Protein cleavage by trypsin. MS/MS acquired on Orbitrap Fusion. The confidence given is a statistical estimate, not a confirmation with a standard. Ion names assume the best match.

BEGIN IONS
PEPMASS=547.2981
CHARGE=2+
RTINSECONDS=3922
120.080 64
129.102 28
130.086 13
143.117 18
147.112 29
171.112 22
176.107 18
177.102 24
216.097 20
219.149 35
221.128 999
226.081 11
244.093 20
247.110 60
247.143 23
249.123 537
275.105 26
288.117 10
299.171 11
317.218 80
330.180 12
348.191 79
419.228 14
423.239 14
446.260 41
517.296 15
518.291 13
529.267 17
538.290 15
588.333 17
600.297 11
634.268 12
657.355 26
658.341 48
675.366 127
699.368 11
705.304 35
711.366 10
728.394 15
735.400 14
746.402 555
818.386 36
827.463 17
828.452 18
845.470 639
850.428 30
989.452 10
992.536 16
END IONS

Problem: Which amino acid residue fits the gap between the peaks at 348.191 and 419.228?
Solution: The gap is 71.037, which matches alanine (A), residue mass 71.037.

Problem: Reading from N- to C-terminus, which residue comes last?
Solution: Residue: lysine (K).

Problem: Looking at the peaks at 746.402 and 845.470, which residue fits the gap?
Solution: Gap: 99.068 | Match: valine (V) | Residue mass: 99.068

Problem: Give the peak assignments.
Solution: y1 +K = 147.112, y3 +GL = 317.218, y4 +E = 446.260, y6 +QT = 675.366, y7 +A = 746.402, y8 +V = 845.470, y8++ = 423.239, y9 +F = 992.536, b2 +TF = 249.123, b3 +V = 348.191, b4 +A = 419.228, y1-H2O = 129.102, y1-NH3 = 130.086, y6-H2O = 657.355, y6-NH3 = 658.341, y7-H2O = 728.394, y8-H2O = 827.463, b3-H2O = 330.180, a2 = 221.128, precursor-H2O++ = 538.290, VA-CO internal = 143.117, VA internal = 171.112, FV-CO internal = 219.149, FV internal = 247.143, TEG internal = 288.117, VAQ internal = 299.171, imm. F = 120.080

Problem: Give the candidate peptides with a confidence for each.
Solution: TFVAQTEGLK - 99%
Probable co-eluting peptide: NEDFAAEVAK (2+), giving b2 = 244.093, y5 = 517.296, y6 = 588.333, y7 = 735.400, y8 = 850.428